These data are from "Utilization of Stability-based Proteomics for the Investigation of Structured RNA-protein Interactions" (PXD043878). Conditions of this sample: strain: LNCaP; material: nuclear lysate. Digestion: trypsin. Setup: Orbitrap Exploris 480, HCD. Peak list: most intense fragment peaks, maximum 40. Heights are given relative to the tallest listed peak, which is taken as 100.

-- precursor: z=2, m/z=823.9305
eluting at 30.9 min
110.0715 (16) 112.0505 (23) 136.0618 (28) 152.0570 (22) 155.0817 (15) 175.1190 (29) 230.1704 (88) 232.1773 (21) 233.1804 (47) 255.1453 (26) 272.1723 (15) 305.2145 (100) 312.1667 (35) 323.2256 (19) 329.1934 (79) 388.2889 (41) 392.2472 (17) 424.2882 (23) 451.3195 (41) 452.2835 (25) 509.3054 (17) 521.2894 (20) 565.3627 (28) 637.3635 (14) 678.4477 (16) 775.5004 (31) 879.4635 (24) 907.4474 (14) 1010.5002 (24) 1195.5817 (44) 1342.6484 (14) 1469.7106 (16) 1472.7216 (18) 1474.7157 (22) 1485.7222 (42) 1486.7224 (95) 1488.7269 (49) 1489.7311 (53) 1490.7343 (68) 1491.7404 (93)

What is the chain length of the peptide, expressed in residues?
Number of residues: 15.

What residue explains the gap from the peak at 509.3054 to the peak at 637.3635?
The step is 128.0581; glutamine (Q) has residue mass 128.0586 and matches it.

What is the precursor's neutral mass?
Taking the proton mass 1.00728 off the m/z and then multiplying by 2 gives 1645.846 Da.

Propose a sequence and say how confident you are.
(+304.21)-FGQGGAGPVGGQ(+0.98)GPR (0.95)

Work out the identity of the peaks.
175.1190: y1; 255.1453: y2-NH3; 272.1723: y2; 305.2145: tag ion; 312.1667: y3-NH3; 329.1934: y3; 424.2882: a1; 452.2835: b1; 509.3054: b2; 637.3635: b3; 879.4635: b7; 1010.5002: y12; 1195.5817: y14